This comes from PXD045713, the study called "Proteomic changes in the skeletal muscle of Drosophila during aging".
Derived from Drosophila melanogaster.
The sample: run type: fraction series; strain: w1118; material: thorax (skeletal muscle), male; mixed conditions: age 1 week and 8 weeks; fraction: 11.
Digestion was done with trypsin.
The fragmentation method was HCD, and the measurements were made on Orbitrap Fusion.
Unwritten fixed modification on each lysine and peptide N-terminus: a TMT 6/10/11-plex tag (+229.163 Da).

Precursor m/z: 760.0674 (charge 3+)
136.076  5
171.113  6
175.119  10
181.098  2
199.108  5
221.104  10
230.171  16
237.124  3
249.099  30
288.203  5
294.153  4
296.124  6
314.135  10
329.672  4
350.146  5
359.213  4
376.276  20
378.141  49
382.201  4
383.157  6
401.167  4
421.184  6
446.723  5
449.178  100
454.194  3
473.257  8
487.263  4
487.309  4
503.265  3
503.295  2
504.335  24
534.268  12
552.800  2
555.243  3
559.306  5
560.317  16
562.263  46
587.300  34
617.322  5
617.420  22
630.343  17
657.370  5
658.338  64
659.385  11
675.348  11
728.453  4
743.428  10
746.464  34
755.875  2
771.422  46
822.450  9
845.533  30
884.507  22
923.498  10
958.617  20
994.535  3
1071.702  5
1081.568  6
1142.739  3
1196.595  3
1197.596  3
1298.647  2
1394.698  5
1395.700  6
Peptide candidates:
* ENNAILPTDSATYVGNTLR (99%)
Mods: only the fixed ones
Molecular formula: C95[13C]4H161N26[15N]O34
Theoretical neutral mass: 2277.1804 Da
Share of listed intensity explained: 40%
Bonds covered: 16 of 18
From protein: Lachesin (Lac, Q24372)
Observed mass: 2277.180 Da
Peak assignments: immonium Y at 136.08, y1 at 175.12, whole tag at 230.17, y2 at 288.20, int PTD-H2O at 296.12, int PTD at 314.14, b1 at 359.21, int PTDS at 401.17, b2 at 473.26, y4 at 503.30, a3 at 559.31, y5 at 560.32, b3 at 587.30, a4 at 630.34, b4 at 658.34, y6 at 659.39, a5 at 743.43, b5 at 771.42, y7 at 822.45, b6 at 884.51, y8 at 923.50, y9 at 994.54, y10 at 1081.57, y11 at 1196.60, y11 M+1 at 1197.60, y13 at 1394.70, y13 M+1 at 1395.70